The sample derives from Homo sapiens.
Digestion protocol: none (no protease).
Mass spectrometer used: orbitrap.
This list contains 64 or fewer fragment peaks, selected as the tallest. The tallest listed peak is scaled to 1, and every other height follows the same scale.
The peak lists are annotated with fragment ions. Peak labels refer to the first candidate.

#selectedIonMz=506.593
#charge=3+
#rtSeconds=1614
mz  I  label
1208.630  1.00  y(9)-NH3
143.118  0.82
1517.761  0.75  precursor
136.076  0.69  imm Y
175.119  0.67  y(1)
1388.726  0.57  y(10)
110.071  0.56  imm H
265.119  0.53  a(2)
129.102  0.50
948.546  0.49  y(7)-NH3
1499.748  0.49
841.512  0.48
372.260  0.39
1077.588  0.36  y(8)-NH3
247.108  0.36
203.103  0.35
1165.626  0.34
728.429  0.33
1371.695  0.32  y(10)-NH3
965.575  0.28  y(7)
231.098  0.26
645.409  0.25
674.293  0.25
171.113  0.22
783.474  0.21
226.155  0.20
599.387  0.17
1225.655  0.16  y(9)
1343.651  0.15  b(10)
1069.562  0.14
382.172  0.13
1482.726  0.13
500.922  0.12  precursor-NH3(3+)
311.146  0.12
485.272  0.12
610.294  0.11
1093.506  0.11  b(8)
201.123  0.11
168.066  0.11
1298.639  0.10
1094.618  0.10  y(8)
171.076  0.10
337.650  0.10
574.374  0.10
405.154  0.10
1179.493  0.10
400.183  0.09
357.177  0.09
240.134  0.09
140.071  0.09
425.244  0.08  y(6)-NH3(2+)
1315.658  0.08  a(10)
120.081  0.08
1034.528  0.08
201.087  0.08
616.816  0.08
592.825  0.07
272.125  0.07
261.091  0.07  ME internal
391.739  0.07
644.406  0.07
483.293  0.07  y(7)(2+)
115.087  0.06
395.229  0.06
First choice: EYMEVRERIHR (almost certain)
Calculated monoisotopic mass: 1516.7569 Da
Share of listed intensity explained: 47%
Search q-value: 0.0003
Source protein: Transmembrane emp24 domain-containing protein 2 (TMED2, Q15363)
Species: Homo sapiens
Residues the ladder does not order: V5-R8, I9-H10
Apparently also in the isolation window: AVIENLPKK, charge 2, m/z 506.31; its peaks: b(2) 171.113, y(3) 372.260, y(5) 599.387, y(6) 728.429, y(7) 841.512